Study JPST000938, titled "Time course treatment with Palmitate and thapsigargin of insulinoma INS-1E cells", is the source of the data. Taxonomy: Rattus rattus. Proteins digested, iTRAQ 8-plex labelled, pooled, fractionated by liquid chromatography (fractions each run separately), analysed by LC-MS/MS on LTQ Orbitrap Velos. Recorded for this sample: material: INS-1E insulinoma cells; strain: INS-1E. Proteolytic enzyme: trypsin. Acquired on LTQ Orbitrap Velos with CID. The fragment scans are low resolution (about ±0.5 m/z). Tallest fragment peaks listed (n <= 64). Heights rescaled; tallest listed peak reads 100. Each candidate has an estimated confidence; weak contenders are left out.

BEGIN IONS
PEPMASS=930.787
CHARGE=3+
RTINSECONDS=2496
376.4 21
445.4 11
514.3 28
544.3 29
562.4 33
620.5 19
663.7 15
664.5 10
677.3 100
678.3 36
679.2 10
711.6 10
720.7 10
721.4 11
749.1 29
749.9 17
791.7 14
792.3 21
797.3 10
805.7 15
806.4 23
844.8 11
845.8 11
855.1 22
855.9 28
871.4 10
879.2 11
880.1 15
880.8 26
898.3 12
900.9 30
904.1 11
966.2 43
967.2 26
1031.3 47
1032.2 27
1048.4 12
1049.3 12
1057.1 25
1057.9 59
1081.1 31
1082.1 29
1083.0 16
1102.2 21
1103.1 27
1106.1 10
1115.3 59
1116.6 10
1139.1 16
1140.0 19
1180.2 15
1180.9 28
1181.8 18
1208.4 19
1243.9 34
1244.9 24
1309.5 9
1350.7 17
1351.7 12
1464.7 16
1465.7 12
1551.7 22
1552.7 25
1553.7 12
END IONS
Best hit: [+304.2054]-ASVPAGEDAHSNGLVDSSDYPIER - firm, 99%
Modifications: an iTRAQ 8-plex tag on the N-terminus
Formula: C111[13C]7H184N33[15N]O44
Calculated monoisotopic mass: 2789.3411 Da
Explained intensity: 62%
Source protein: GDNF-inducible zinc finger protein 1 (Gzf1, D3ZUU2)
Position in protein: 165-188
Neutral mass: 2789.339 Da
Peaks accounted for:
y(4)	514.3
y(5)	677.3
y(6)	792.3
y(7)	879.2
y(8)	966.2
y(9)	1081.1
y(12)	1350.7
y(13)	1464.7
y(14)	1551.7
y(15)^2	844.8
y(16)^2	880.8
y(21)^2	1115.3
y(23)^2	1208.4
b(1)	376.4
b(3)	562.4
b(10)^2	620.5
b(11)^2	663.7
b(12)^2	720.7
b(15)^2	855.9
b(19)^2	1057.9
b(20)^2	1139.1
b(22)^2	1243.9
b(3)-H2O	544.3
b(7)-H2O	898.3
b(16)-H2O^2	904.1
b(19)-H2O^2	1048.4
b(14)^2 or y(23)^3	805.7
y(19)^2 or b(8)	1031.3
y(5) 13C	678.3
y(8) 13C	967.2
y(12) 13C	1351.7
y(13) 13C	1465.7
y(14) 13C	1552.7